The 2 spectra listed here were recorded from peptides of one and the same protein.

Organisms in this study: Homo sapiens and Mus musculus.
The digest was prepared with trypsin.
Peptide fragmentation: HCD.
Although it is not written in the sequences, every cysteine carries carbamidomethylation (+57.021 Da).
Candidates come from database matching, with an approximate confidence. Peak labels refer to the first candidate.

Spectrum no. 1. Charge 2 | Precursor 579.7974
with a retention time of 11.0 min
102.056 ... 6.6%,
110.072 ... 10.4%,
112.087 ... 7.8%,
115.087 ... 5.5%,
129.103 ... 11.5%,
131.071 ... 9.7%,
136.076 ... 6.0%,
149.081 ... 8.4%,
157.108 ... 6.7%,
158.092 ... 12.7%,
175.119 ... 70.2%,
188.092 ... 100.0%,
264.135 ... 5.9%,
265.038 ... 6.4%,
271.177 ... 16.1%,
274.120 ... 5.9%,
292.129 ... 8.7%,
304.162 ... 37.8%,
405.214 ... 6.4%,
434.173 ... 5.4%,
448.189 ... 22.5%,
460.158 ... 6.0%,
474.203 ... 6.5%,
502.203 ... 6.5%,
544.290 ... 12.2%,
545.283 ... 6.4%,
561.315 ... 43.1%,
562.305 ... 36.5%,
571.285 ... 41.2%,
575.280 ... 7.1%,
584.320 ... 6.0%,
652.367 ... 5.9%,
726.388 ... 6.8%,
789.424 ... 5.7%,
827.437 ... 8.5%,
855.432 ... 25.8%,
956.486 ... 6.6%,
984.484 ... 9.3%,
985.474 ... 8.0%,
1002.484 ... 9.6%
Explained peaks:
ion	m/z
y1	175.119
precursor-NH3^2+	571.285
y2	304.162
b8	855.432
y1-NH3	158.092
y9	1002.484
b9	984.484
a8	827.437
immonium R-NH3	112.087
y5	575.280
b7	726.388
y1-H2O	157.108
immonium E	102.056
a9	956.486
b5	584.320
Likeliest peptide: RGLQEAAEER, confident, 99%

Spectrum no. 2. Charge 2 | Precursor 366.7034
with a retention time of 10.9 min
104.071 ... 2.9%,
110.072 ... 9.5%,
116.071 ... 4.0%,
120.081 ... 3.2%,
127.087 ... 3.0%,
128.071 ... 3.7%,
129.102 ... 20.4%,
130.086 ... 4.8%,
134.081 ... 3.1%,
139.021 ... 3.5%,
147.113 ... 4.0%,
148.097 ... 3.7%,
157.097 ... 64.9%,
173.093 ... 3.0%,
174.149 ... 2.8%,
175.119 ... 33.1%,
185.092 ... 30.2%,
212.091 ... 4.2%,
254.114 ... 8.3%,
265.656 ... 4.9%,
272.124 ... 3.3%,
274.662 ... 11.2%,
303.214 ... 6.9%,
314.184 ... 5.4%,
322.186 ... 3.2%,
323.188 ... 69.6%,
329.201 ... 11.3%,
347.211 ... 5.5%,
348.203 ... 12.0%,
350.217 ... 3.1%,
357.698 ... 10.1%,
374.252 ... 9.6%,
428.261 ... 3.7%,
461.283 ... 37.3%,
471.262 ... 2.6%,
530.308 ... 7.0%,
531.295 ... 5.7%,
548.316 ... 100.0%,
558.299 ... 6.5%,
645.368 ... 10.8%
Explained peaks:
ion	m/z
y5	548.316
y6^2+	323.188
a2	157.097
y4	461.283
y1	175.119
b2	185.092
y5^2+	274.662
y6	645.368
precursor-H2O^2+	357.698
y3	374.252
b3-H2O	254.114
y5-H2O	530.308
y2	303.214
y6-H2O^2+	314.184
y5-H2O^2+	265.656
b3	272.124
Likeliest peptide: SPSSAKR, confident, 99%

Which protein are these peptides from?
Neurosecretory protein VGF (VGF, O15240, Homo sapiens).

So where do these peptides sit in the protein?
SPSSAKR (170-176), RGLQEAAEER (349-358).

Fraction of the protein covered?
17 of its 615 residues (3%).